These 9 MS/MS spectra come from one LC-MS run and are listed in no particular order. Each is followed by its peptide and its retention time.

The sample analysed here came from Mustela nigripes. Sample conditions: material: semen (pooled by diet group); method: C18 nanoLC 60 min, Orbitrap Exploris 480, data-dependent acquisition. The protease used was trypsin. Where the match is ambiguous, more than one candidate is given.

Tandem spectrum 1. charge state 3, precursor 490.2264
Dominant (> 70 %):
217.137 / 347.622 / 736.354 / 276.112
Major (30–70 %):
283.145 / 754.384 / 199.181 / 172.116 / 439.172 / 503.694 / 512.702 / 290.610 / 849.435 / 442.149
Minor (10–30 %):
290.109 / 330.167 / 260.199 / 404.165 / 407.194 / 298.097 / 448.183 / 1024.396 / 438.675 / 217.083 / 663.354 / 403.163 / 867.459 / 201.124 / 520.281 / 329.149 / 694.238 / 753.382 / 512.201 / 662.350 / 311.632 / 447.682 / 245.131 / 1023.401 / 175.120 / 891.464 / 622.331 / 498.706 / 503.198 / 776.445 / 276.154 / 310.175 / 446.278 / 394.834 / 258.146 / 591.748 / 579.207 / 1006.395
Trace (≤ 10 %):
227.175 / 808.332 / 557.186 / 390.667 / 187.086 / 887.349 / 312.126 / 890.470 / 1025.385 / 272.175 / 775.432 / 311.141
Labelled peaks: y(2) 260.199, y(3) 446.278, y(5) 662.350, y(6) 775.432, y(7) 890.470, b(2) 298.097, b(4) 442.149, b(5) 579.207, b(5)^2+ 290.109, b(6) 694.238, b(6)^2+ 347.622, b(7)^2+ 404.165, b(8)^2+ 447.682, b(9) 1023.401, b(9)^2+ 512.201, b(8)-18^2+ 438.675, b(9)-18^2+ 503.198, int(LSE) 330.167, int(SEW) 403.163
Ranked matches: {"HC[Carbamidomethyl]SGHDLSEWLK": 0.99}
Apparently also in the isolation window: MLSEIMEK [z=2] - b(2) 245.131, y(2) 276.154, y(3) 407.194, y(4) 520.281, y(6) 736.354, y(7) 849.435
Recorded at 19.8 min

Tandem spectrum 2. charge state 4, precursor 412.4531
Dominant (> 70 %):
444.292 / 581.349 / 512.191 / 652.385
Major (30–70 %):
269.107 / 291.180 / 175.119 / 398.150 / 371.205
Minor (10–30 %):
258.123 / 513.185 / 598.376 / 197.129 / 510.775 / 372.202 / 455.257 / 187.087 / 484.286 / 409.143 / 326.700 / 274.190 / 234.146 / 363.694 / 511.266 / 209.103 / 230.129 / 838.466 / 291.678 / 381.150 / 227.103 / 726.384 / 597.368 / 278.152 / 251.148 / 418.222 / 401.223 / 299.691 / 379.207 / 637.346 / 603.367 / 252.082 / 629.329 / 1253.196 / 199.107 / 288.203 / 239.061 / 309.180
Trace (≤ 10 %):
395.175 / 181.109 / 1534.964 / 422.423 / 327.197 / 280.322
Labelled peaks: y(1) 175.119, y(2) 274.190, y(4) 444.292, y(5) 581.349, y(5)^2+ 291.180, y(6) 652.385, y(6)^2+ 326.700, y(7) 838.466, y(8)^2+ 455.257, y(10)^3+ 379.207, b(2) 269.107, b(3) 398.150, b(4) 512.191, y(9)-18^2+ 510.775, y(9)-17^2+ 511.266, int(AH-28) 181.109, int(PE-28) 199.107, int(AH) 209.103, int(PE) 227.103, int(AW-28) 230.129, int(AW) 258.123, int(HEN) 381.150
Ranked matches: {"MHENPEAWAHGIVR": 0.99}
Recorded at 20.7 min

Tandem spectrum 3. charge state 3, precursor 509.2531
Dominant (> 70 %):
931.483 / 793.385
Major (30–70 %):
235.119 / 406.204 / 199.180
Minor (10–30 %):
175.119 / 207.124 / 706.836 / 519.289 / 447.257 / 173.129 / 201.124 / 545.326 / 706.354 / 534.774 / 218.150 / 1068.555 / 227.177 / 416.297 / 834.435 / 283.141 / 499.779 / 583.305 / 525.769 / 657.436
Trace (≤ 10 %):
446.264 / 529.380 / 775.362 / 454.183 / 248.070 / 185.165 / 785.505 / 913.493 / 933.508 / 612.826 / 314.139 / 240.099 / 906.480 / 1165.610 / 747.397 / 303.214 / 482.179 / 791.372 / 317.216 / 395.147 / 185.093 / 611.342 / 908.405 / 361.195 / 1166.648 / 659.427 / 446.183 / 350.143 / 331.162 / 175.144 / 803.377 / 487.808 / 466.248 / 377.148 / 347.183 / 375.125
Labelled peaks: y(1) 175.119, y(4) 406.204, y(5) 519.289, y(7) 747.397, y(8) 834.435, y(9) 931.483, y(9)^2+ 466.248, y(10) 1068.555, y(10)^2+ 534.774, y(11) 1165.610, y(11)^2+ 583.305, y(13)^2+ 706.836, b(2) 201.124, b(8) 908.405, y(10)-18^2+ 525.769, a(2) 173.129, int(SC[Carbamidomethyl]PH) 482.179
Ranked matches: {"LSC[Carbamidomethyl]PHPSEVLGSSR": 0.99}
Recorded at 14.2 min

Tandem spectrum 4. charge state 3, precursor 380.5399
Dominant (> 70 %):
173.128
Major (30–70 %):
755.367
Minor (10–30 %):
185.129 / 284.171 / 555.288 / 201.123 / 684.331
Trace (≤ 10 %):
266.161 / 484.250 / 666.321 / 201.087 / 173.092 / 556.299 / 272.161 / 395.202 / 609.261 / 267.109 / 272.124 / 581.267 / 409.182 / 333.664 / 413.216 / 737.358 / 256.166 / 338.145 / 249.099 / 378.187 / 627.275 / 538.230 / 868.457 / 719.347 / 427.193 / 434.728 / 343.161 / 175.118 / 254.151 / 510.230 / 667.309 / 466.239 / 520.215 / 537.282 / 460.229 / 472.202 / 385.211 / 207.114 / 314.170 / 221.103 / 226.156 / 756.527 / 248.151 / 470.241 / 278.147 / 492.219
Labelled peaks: y(2) 284.171, y(3) 413.216, y(3)^2+ 207.114, y(4) 484.250, y(5) 555.288, y(5)^2+ 278.147, y(6) 684.331, y(7) 755.367, y(7)^2+ 378.187, y(8) 868.457, y(8)^2+ 434.728, y(9)^2+ 470.241, b(2) 201.123, b(3) 272.161, y(2)-18 266.161, y(3)-18 395.202, y(4)-18 466.239, y(5)-18 537.282, y(6)-18 666.321, y(6)-17 667.309, y(6)-18^2+ 333.664, y(7)-18 737.358, b(3)-18 254.151, a(2) 173.128, int(AE-28) 173.092, int(LA) 185.129, int(AE) 201.087, int(EH-18) 249.099, int(ALA) 256.166, int(EH) 267.109, int(AEA) 272.124, int(LAE) 314.170, int(AEH) 338.145, int(AEAA) 343.161, int(ALAE) 385.211, int(AAEH) 409.182
Ranked matches: {"SLALAEAAEHK": 0.99}
Recorded at 12.9 min

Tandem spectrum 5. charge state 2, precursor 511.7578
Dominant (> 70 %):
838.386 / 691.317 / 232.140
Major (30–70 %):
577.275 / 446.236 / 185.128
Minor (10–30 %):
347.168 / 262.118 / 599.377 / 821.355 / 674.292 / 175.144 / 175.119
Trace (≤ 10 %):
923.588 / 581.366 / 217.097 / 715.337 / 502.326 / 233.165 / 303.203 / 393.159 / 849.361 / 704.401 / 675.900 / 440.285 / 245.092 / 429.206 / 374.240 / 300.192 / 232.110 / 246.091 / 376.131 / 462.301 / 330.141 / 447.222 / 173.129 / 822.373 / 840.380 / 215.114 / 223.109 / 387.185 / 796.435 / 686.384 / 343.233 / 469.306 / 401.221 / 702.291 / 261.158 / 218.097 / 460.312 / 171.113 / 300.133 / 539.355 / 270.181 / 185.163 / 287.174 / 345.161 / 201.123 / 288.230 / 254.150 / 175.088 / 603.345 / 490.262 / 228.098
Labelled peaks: y(1) 175.119, y(2) 232.140, y(3) 347.168, y(6) 691.317, y(7) 838.386, b(2) 185.128, b(4) 446.236, b(5) 577.275, y(2)-17 215.114, y(3)-17 330.141, y(6)-17 674.292, y(7)-17 821.355, int(NM-28) 218.097, int(LF-28) 233.165, int(NM) 246.091, int(LF) 261.158, int(FN) 262.118, int(NMV) 345.161, int(FNM) 393.159
Ranked matches: {"ALFNMVDGR": 0.99}
Recorded at 29.8 min

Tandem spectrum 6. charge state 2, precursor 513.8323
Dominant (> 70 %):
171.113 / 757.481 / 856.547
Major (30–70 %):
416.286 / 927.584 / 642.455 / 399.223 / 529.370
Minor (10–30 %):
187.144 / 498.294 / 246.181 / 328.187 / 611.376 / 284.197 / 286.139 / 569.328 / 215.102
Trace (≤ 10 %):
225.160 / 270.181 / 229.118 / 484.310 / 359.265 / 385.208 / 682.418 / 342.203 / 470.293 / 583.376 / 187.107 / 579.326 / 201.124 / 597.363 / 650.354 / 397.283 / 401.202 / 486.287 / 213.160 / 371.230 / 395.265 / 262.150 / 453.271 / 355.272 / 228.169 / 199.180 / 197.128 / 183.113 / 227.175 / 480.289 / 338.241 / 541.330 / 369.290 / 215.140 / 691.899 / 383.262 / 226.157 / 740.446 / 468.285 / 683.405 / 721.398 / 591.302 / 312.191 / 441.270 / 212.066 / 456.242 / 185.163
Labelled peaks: y(2) 246.181, y(3) 359.265, y(4) 416.286, y(5) 529.370, y(6) 642.455, y(7) 757.481, y(8) 856.547, y(9) 927.584, b(2) 171.113, b(3) 270.181, b(4) 385.208, b(5) 498.294, b(6) 611.376, y(2)-18 228.169, int(LV-28) 185.163, int(VD-28) 187.107, int(LI-28) 199.180, int(DL-28) 201.124, int(LV) 213.160, int(VD) 215.102, int(LI) 227.175, int(DL) 229.118, int(LIG) 284.197, int(AVD) 286.139, int(VDL) 328.187, int(DLI) 342.203, int(IGLV) 383.262, int(LIGL) 397.283, int(AVDL) 399.223, int(VDLI) 441.270
Ranked matches: {"VAVDLIGLVK": 0.99}
Recorded at 39.4 min

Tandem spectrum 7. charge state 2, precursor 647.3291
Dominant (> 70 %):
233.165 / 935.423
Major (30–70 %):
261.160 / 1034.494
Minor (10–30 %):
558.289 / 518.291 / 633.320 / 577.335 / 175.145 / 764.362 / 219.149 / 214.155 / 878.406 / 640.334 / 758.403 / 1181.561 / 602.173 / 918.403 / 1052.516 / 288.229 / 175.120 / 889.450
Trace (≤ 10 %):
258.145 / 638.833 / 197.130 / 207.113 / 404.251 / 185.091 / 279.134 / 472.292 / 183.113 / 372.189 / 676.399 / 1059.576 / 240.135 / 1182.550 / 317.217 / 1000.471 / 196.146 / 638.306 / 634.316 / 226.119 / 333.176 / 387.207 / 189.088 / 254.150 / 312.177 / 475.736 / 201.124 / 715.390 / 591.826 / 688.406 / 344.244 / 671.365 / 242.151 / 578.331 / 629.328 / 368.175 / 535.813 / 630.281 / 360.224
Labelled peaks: y(3) 333.176, y(5) 558.289, y(6) 671.365, y(7) 758.403, y(8) 889.450, y(9) 1052.516, b(2) 242.151, y(2)-18 258.145, y(9)-18 1034.494, b(3)-18 387.207, a(2) 214.155
Ranked matches: {"QLYMSLPQGEK": 0.99}
Apparently also in the isolation window: IFVGNMDNSGLK [z=2] - b(2) 261.160, y(3) 317.217, y(4) 404.251, y(5) 518.291, y(6) 633.320, y(7) 764.362, y(8) 878.406, y(9) 935.423, y(11) 1181.561
Recorded at 24.3 min

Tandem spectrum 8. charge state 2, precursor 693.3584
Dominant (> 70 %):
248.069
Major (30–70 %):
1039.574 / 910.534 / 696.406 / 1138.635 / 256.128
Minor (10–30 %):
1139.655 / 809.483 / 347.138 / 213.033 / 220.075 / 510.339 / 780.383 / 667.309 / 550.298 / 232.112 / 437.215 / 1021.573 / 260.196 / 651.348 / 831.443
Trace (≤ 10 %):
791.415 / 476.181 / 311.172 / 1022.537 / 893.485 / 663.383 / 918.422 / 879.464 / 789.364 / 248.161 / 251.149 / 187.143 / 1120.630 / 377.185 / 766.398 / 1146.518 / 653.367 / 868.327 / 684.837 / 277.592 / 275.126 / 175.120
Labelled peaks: y(2) 260.196, y(4) 510.339, y(6) 696.406, y(7) 809.483, y(8) 910.534, y(9) 1039.574, y(10) 1138.635, b(2) 248.069, b(3) 347.138, b(4) 476.181, y(9)-18 1021.573, y(10)-18 1120.630, a(2) 220.075, precursor-17^2+ 684.837, int(HI) 251.149, int(LGEH) 437.215
Ranked matches: {"SC[Carbamidomethyl]VETLGEHIIK": 0.99}
Recorded at 21.5 min

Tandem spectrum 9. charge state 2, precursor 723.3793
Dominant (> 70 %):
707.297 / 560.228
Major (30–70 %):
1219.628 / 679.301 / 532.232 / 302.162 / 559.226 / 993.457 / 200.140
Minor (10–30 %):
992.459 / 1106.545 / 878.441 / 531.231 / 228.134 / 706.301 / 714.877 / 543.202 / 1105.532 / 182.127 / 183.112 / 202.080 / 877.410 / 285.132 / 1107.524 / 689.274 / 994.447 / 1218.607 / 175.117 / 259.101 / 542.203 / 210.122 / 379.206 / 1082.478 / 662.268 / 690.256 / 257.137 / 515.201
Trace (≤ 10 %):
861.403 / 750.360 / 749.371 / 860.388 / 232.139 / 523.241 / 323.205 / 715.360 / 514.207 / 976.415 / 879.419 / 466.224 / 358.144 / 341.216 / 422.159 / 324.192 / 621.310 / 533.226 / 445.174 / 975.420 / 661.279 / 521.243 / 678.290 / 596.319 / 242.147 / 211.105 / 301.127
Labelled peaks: y(1) 175.117, y(2) 232.139, y(3) 379.206, y(5) 621.310, y(6) 749.371, y(7) 877.410, y(8) 992.459, y(9) 1105.532, y(10) 1218.607, b(2) 228.134, b(3) 341.216, y(7)-17 860.388, y(8)-17 975.420, b(2)-18 210.122, b(2)-17 211.105, b(3)-18 323.205, b(3)-17 324.192, a(2) 200.140, precursor-17^2+ 714.877, y(8)-17 M+1 976.415
Ranked matches: {"QVLLDQQNQFGR": 0.99}
Recorded at 22.0 min